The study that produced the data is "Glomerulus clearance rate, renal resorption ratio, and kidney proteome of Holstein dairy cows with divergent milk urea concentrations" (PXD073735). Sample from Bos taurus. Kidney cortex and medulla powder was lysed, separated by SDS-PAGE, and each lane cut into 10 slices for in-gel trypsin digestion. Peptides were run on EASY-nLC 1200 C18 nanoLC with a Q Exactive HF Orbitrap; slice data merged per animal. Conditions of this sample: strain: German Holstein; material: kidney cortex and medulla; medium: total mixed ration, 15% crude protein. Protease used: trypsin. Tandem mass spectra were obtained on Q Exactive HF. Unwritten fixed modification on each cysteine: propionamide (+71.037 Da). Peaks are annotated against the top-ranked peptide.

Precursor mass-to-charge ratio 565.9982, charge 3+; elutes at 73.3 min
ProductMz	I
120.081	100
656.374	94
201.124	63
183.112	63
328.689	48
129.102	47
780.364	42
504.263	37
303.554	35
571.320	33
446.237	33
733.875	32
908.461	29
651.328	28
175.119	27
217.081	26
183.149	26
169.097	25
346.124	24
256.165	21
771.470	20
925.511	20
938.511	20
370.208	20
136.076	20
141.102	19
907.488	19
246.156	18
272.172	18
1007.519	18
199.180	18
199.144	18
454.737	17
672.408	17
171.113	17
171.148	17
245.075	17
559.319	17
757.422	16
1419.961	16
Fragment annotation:
m/z 175.119: y1
m/z 246.156: y2
m/z 446.237: y4
m/z 559.319: y5
m/z 656.374: y6
m/z 328.689: y6²⁺
m/z 757.422: y7
m/z 925.511: y9
m/z 171.113: b2
m/z 771.470: b8
m/z 370.208: y7-H2O²⁺
m/z 256.165: internal GVV
m/z 120.081: imm. F
Rank 1: IGVVVVGFPATPLAEAR
How sure: confident
Elemental formula: C79H130N20O21; Calculated monoisotopic mass: 1694.9719 Da; Precursor error: +0.5 ppm; Matched intensity: 38%; Bond coverage: 8 of 16; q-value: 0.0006; From protein: Serine palmitoyltransferase long chain base subunit 3 (SPTLC3, A0ABI0NZP2); Organism: Bos taurus